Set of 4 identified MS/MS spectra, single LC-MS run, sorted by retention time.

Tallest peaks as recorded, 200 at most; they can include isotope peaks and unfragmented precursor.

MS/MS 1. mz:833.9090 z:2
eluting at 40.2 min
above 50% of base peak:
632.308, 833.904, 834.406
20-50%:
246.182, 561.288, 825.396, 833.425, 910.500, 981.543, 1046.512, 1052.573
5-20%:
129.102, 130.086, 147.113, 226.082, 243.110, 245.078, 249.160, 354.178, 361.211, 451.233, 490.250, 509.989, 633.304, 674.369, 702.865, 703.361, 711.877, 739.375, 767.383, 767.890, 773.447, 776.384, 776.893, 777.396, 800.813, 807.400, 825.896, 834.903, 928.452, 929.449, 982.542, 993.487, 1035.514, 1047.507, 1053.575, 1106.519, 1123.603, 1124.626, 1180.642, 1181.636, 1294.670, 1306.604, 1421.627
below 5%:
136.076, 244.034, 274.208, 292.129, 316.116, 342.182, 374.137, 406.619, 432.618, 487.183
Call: N(+0.98)EQNGAAAHVIAEDVK
Certainty: confident
Modified residues: deamidation on N1
Precursor error: +4.6 ppm
Ion assignments:
* 129.102 = y1-H2O
* 130.086 = y1-NH3
* 147.113 = y1
* 243.110 = int. QN
* 245.078 = b2
* 246.182 = y2
* 316.116 = int. AED
* 361.211 = y3
* 487.183 = b4
* 490.250 = y4
* 561.288 = y5
* 674.369 = y6
* 702.865 = y14-H2O++
* 703.361 = y14-NH3++
* 711.877 = y14++
* 767.383 = y15-H2O++
* 767.890 = y15-H2O++ iso1
* 773.447 = y7
* 776.384 = y15++
* 776.893 = y15++ iso1
* 777.396 = y15++ iso2
* 825.396 = precursor-NH3++
* 825.896 = precursor-NH3++ iso1
* 833.904 = precursor++
* 834.406 = precursor++ iso1
* 834.903 = precursor++ iso2
* 910.500 = y8
* 981.543 = y9
* 982.542 = y9 iso1
* 1052.573 = y10
* 1053.575 = y10 iso1
* 1106.519 = b11
* 1123.603 = y11
* 1180.642 = y12
* 1181.636 = y12 iso1
* 1294.670 = y13
* 1306.604 = b13
* 1421.627 = b14

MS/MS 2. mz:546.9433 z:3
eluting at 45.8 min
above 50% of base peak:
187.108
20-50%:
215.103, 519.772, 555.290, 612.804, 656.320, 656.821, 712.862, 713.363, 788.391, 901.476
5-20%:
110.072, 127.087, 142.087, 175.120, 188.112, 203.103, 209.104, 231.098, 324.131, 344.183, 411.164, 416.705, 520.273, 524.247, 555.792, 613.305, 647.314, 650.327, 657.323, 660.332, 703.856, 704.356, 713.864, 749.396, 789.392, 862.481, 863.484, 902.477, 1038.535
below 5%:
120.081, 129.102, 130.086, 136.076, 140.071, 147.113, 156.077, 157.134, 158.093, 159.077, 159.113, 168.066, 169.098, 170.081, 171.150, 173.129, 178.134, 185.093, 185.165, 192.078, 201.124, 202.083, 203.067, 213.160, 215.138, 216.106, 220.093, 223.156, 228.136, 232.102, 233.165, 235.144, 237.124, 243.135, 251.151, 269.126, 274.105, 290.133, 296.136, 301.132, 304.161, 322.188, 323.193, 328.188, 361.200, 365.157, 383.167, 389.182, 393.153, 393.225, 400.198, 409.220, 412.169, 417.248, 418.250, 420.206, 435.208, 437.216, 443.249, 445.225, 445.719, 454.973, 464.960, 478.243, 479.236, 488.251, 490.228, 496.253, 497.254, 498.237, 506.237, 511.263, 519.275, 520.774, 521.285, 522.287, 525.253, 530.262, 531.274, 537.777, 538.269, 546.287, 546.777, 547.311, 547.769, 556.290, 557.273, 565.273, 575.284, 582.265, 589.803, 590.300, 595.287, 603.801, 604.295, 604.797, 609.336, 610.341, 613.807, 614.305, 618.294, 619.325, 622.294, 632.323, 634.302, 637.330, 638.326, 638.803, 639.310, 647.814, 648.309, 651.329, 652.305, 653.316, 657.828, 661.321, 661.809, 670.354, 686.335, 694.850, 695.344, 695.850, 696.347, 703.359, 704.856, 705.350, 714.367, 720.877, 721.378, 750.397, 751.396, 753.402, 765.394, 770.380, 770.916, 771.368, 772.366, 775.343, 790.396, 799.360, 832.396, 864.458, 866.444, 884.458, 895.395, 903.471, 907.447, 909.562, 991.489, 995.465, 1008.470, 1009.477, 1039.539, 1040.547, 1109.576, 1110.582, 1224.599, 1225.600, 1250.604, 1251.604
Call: DVLSN(+0.98)AHIQNELER
Certainty: confident
Modified residues: deamidation on N5
Precursor error: +4.4 ppm
Ion assignments:
* 110.072 = imm. H
* 158.093 = y1-NH3
* 173.129 = int. LS-CO
* 175.120 = y1
* 185.165 = int. VL-CO
* 187.108 = a2
* 188.112 = a2 iso1
* 201.124 = int. LS
* 203.067 = int. SN(+0.98)
* 209.104 = int. AH
* 213.160 = int. VL
* 215.103 = b2
* 215.138 = int. EL-CO
* 216.106 = b2 iso1
* 223.156 = int. HI-CO
* 243.135 = int. EL
* 251.151 = int. HI
* 274.105 = int. SN(+0.98)A
* 304.161 = y2
* 322.188 = int. AHI
* 323.193 = int. AHI iso1
* 324.131 = int. N(+0.98)AH
* 328.188 = b3
* 411.164 = int. SN(+0.98)AH
* 412.169 = int. SN(+0.98)AH iso1
* 417.248 = y3
* 418.250 = y3 iso1
* 437.216 = int. N(+0.98)AHI
* 511.263 = y8-NH3++
* 519.772 = y8++
* 520.273 = y8++ iso1
* 520.774 = y8++ iso2
* 538.269 = b10-H2O++
* 555.290 = y9++
* 555.792 = y9++ iso1
* 556.290 = y9++ iso2
* 603.801 = y10-H2O++
* 604.295 = y10-NH3++
* 604.797 = y10-NH3++ iso1
* 612.804 = y10++
* 613.305 = y10++ iso1
* 613.807 = y10++ iso2
* 614.305 = y10++ iso3
* 647.314 = y11-H2O++
* 647.814 = y11-H2O++ iso1
* 648.309 = y11-H2O++ iso2
* 656.320 = y11++
* 656.821 = y11++ iso1
* 657.323 = y11++ iso2
* 657.828 = y11++ iso3
* 660.332 = y5
* 703.856 = y12-H2O++
* 704.356 = y12-H2O++ iso1
* 704.856 = y12-H2O++ iso2
* 712.862 = y12++
* 713.363 = y12++ iso1
* 713.864 = y12++ iso2
* 714.367 = y12++ iso3
* 770.380 = y6-H2O
* 771.368 = y6-NH3
* 772.366 = y6-NH3 iso1
* 788.391 = y6
* 789.392 = y6 iso1
* 790.396 = y6 iso2
* 901.476 = y7
* 902.477 = y7 iso1
* 1038.535 = y8
* 1039.539 = y8 iso1
* 1040.547 = y8 iso2
* 1109.576 = y9
* 1110.582 = y9 iso1
* 1224.599 = y10
* 1225.600 = y10 iso1

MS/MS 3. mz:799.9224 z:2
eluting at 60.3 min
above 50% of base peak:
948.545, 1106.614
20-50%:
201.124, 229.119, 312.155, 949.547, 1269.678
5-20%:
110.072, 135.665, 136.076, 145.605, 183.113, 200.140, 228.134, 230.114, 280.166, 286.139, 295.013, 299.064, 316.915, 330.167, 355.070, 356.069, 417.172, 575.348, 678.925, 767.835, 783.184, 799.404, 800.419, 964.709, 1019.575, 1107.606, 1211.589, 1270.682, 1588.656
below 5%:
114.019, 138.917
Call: N(+0.98)LTYSAPLYVDITK
Certainty: fairly confident
Modified residues: deamidation on N1
Precursor error: +3.9 ppm
Ion assignments:
* 136.076 = imm. Y
* 201.124 = a2
* 229.119 = b2
* 312.155 = b3-H2O
* 330.167 = b3
* 575.348 = y5
* 948.545 = y8
* 949.547 = y8 iso1
* 1019.575 = y9
* 1106.614 = y10
* 1269.678 = y11
* 1270.682 = y11 iso1

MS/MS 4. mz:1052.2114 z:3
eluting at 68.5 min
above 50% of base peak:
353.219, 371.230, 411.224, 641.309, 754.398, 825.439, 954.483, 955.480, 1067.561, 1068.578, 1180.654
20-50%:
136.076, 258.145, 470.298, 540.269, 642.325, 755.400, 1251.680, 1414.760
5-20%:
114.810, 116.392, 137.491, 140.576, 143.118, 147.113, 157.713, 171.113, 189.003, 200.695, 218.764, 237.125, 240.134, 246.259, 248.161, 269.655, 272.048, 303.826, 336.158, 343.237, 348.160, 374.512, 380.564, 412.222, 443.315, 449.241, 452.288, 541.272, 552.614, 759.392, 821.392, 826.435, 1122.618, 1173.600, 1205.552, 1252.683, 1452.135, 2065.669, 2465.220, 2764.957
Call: AVSLVTDSTSTFLSQTTYALIEAITEYTK via the M+1 peak
Certainty: fairly confident
Modified residues: none
Ion assignments:
* 136.076 = imm. Y
* 143.118 = a2
* 147.113 = y1
* 171.113 = b2
* 240.134 = b3-H2O
* 248.161 = y2
* 258.145 = b3
* 336.158 = int. STF
* 343.237 = a4
* 353.219 = b4-H2O
* 371.230 = b4
* 411.224 = y3
* 449.241 = int. STFL
* 452.288 = b5-H2O
* 470.298 = b5
* 540.269 = y4
* 541.272 = y4 iso1
* 641.309 = y5
* 754.398 = y6
* 755.400 = y6 iso1
* 825.439 = y7
* 826.435 = y7 iso1
* 954.483 = y8
* 955.480 = y8 iso1
* 1067.561 = y9
* 1180.654 = y10
* 1251.680 = y11
* 1252.683 = y11 iso1
* 1414.760 = y12

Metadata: The sample is from Homo sapiens. The protease here was trypsin. The experiment used HCD for fragmentation.